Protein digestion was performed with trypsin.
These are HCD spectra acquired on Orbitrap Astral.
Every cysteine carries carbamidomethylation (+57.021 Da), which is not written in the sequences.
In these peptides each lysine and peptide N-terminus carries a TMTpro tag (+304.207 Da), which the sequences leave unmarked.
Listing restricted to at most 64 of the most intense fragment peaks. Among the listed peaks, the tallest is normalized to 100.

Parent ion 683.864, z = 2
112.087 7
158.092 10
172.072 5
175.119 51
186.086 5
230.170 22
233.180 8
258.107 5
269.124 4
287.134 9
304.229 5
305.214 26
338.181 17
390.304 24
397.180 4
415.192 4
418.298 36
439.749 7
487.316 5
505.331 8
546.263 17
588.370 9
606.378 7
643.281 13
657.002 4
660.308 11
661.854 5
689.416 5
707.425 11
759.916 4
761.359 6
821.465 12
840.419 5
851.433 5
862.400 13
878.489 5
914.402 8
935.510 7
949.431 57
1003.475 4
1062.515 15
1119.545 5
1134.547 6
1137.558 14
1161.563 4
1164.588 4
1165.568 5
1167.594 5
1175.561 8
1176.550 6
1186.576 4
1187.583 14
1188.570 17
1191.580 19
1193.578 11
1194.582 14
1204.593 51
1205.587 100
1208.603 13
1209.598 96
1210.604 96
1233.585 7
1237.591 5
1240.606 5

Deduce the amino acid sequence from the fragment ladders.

Neutral precursor mass: 1365.713 Da, from m/z 683.864 at charge 2+.

Reading the y ions from the C-terminus, with water plus a proton (19.018) as the start:
y1 175.119: +156.101 = R
y? 546.263: +371.144 = residues left unassigned
y? 660.308: +114.045 = N
y? 761.359: +101.051 = T
y? 862.400: +101.041 = T
y? 949.431: +87.031 = S
Subtracting the last y ion from MH+: 417.29 = L/I with the terminal +304.21

b series, reading in from the N-terminus, initial value a proton (1.007):
b1 418.298: +417.291 = L/I with the terminal +304.21
b2 505.331: +87.033 = S
b3 606.378: +101.047 = T
b4 707.425: +101.047 = T
b5 821.465: +114.040 = N
b6 878.489: +57.024 = G
b7 935.510: +57.021 = G
From: last b ion; to: whole peptide (MH+ - H2O); difference: 413.20 = residues left unassigned

Across the two ladders, b 935.510 to the complement of y 175.119: 257.10 = a mass that would fit A + W, or C(+57.02) + P, or E + Q

Partial sequence: LSTTNGG[gap 257.10]R. Mass does not tell L from I, so L stands for either.

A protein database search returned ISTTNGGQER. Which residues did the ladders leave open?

Gap 257.10 -> QE (257.101)
The whole peptide comes to 1365.717 Da, against 1365.713 measured.

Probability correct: 99%
Peaks accounted for: 949.431: y(9), 175.119: y(1), 418.298: b(1), 305.214: intact tag, 390.304: a(1), 546.263: y(5), 862.400: y(8), 643.281: y(6)-NH3, 821.465: b(5), 707.425: b(4), 660.308: y(6), 158.092: y(1)-NH3, 287.134: y(2)-NH3, 588.370: b(3)-H2O, 505.331: b(2), 112.087: imm. R-NH3, 606.378: b(3), 935.510: b(7), 761.359: y(7), 487.316: b(2)-H2O, 878.489: b(6), 689.416: b(4)-H2O, 415.192: y(3)-NH3